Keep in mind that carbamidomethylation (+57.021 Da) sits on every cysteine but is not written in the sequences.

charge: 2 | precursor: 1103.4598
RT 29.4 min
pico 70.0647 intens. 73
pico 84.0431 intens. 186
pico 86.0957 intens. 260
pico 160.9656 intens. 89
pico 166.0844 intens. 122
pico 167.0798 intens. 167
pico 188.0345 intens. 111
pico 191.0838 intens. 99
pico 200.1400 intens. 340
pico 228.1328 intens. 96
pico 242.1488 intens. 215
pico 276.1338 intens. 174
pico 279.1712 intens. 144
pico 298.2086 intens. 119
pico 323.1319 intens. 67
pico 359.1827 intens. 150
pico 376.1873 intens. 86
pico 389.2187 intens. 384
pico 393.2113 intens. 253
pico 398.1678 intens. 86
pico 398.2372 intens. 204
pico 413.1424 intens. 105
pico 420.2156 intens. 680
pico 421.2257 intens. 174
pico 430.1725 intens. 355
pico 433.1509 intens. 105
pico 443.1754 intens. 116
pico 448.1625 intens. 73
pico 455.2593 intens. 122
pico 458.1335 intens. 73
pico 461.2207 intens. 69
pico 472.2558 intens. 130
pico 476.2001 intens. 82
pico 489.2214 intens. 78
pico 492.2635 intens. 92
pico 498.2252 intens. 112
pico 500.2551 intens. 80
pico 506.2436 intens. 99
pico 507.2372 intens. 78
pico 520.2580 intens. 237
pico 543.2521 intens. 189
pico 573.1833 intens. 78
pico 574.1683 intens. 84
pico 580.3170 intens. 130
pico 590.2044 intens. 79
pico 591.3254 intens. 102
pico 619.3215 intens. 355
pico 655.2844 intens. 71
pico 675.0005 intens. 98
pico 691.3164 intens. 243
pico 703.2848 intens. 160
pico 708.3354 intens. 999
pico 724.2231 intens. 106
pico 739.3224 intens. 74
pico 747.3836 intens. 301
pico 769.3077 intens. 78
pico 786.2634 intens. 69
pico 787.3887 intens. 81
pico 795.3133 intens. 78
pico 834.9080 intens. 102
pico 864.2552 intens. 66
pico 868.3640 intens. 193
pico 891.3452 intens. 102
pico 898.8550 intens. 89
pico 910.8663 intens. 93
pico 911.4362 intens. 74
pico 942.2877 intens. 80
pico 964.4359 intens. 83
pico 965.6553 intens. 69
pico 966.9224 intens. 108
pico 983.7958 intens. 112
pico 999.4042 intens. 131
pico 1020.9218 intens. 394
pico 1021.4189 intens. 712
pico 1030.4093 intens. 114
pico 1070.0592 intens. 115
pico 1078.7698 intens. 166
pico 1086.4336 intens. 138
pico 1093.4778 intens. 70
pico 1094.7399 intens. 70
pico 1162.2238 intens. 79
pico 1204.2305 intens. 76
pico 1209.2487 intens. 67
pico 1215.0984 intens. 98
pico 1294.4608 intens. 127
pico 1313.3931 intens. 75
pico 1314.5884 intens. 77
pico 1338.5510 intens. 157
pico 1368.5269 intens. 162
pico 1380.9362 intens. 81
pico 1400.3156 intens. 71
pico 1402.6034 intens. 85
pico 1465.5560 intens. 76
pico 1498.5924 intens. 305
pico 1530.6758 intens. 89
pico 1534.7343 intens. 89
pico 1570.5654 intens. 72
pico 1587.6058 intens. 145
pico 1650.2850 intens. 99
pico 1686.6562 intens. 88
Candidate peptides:
1. LQFMVQGCENMCPSMNLF [very high]
Mods: only the fixed ones
Chemical formula: C93H144N24O28S5
Monoisotopic mass: 2204.9185 Da
Backbone bonds with an ion: 13 of 17
From protein: Acrosomal vesicle protein 1 (ACRV1, A0A3Q2I040)
Location: 156-173
Organism: Equus caballus
Termini: one end was not made by the enzyme
Stretches of unproven order: L1-Q2, G7-C8, P13-M15
Fragment matches: y6 708.3354 | b3 389.2187 | b5 619.3215 | internal-PSMN 430.1725 | b12 1498.5924 | b6 747.3836 | imm(L/I) 86.0957 | y3 393.2113 | y6-NH3 691.3164 | b4 520.2580 | b2 242.1488 | y7 868.3640 | imm(E-H2O) 84.0431 | b11 1338.5510 | y13 1587.6058 | y2 279.1712 | y8 999.4042 | y1 166.0844 | a5 591.3254 | y4-H2O 506.2436 | a4 492.2635 | y14 1686.6562 | y3-NH3 376.1873 | b8 964.4359 | b7-NH3 787.3887 | imm(P) 70.0647 | y13-NH3 1570.5654 | b9 1093.4778

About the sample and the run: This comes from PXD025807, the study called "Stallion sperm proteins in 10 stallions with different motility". Sample organism: Equus caballus. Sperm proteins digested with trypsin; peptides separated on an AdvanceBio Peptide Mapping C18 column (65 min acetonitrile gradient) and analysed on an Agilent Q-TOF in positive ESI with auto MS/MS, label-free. Sample details: material: spermatozoa; method: reversed-phase UHPLC, positive ESI, Q-TOF, auto MS/MS, label-free. The proteins had been digested by trypsin. Fragmented by CID.